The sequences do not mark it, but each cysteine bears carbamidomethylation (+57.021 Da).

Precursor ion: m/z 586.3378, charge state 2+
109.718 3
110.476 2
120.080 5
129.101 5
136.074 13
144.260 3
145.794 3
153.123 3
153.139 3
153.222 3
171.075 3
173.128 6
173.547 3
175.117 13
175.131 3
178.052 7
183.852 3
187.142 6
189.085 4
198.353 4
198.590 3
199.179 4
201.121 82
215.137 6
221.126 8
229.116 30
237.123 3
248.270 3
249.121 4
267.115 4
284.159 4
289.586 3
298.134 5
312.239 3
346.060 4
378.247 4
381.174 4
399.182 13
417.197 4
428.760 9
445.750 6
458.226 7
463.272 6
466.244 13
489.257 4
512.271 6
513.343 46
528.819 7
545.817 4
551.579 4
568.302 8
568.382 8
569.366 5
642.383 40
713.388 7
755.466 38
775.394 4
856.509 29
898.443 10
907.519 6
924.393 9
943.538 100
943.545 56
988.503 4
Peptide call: DISTLEPLKR [firm]
Bond coverage: 7 of 9 | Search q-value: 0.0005 | Species: Mus musculus
Explained peaks: 201.121 -> a2, 943.545 -> y8, 513.343 -> y4, 642.383 -> y5, 755.466 -> y6, 229.116 -> b2, 856.509 -> y7, 399.182 -> b4-H2O, 175.117 -> y1, 428.760 -> y7^2, 528.819 -> y9^2, 463.272 -> y8-H2O^2, 512.271 -> b5-H2O, 215.137 -> int TL, 187.142 -> int TL-CO, 298.134 -> b3-H2O, 189.085 -> int ST, 417.197 -> b4, 171.075 -> int ST-H2O

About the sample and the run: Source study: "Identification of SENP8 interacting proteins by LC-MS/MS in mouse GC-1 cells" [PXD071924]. Taxon: Mus musculus. Sample details: strain: GC-1 spermatogonial cell line; material: cell lysate; extract: anti-Flag immunoprecipitation, in-gel digest. For digestion, trypsin was used. Instrument for these spectra: Orbitrap Fusion Lumos. The peak lists were processed by MaxQuant, which moves fragments of known charge to their 1+ m/z.